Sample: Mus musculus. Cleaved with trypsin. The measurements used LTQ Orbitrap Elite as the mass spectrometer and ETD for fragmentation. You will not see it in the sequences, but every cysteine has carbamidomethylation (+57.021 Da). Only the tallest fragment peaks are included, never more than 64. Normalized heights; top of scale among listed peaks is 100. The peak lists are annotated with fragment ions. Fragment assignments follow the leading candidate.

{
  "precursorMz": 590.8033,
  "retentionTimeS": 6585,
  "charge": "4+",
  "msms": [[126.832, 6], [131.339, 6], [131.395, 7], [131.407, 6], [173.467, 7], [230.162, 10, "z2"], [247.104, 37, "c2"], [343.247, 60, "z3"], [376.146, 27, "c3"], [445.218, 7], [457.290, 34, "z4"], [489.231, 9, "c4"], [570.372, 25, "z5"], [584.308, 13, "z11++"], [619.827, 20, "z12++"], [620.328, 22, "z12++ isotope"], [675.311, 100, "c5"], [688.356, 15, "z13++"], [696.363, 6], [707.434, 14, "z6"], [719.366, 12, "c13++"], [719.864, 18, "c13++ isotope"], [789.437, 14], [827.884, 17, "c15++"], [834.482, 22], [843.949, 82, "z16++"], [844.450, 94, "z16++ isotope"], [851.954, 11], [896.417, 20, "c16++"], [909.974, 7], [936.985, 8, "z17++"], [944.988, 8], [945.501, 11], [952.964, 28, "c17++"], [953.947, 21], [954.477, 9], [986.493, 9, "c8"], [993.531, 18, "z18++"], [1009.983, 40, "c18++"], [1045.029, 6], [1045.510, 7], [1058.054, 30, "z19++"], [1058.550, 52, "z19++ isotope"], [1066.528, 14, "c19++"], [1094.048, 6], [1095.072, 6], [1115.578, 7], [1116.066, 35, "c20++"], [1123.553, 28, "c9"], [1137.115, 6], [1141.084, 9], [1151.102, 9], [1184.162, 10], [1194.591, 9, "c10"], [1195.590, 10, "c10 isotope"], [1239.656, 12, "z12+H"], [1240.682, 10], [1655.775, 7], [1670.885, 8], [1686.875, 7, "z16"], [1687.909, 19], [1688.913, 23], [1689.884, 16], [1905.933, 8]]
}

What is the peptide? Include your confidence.
- DNELWTPLHAAATCGHINLVK	99%

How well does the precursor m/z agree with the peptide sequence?
We calculate m/z 590.8009, so the error is +4.1 ppm.

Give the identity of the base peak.
m/z 675.311: c5, the first 5 residues (DNELW), charge 1+.